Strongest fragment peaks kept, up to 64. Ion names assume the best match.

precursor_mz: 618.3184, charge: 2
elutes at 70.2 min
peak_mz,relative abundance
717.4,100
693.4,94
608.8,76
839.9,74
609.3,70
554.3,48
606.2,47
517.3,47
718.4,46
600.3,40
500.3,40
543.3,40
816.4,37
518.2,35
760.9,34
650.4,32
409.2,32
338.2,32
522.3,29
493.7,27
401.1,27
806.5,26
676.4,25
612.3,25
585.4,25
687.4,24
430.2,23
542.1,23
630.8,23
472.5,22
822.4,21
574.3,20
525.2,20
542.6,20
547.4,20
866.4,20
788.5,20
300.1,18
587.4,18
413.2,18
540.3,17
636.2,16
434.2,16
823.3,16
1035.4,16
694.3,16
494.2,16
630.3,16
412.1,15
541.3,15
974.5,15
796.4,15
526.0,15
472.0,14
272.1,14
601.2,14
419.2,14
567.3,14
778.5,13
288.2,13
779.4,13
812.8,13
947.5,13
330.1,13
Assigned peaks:
y2: 338.2
y3: 409.2
b4-H2O: 412.1
b4-NH3: 413.2
b4: 430.2
y4: 522.3
b5-H2O: 525.2
b5: 543.3
b6: 600.3
b6 isotope: 601.2
precursor-H2O++: 609.3
y5: 636.2
y6-NH3: 676.4
y6: 693.4
y6 isotope: 694.3
y7: 806.5
y9: 1035.4
Peptide matches:
#1 LSNDLGNLAYR	near certain, 99%
Share of listed intensity explained: 30%; Cleavages seen: 7 of 10; Protein match: methionine--tRNA ligase (AB1Y20_017684, A0AB34JMC9); Location: 416-426; Species: Prymnesium parvum; Stretches of unproven order: L1-S2, N3-D4, Y10-R11

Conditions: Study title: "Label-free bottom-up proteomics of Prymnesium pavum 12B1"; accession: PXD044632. In terms of species, the sample is from Prymnesium parvum. Recorded for this sample: strain: 12B1; material: lyophilized cell pellet; extract: tryptic peptides (urea/SDS lysate). Digested with trypsin. MS/MS on Orbitrap Fusion, fragmentation by CID. Low-resolution MS/MS; allow 0.5 m/z on fragment masses.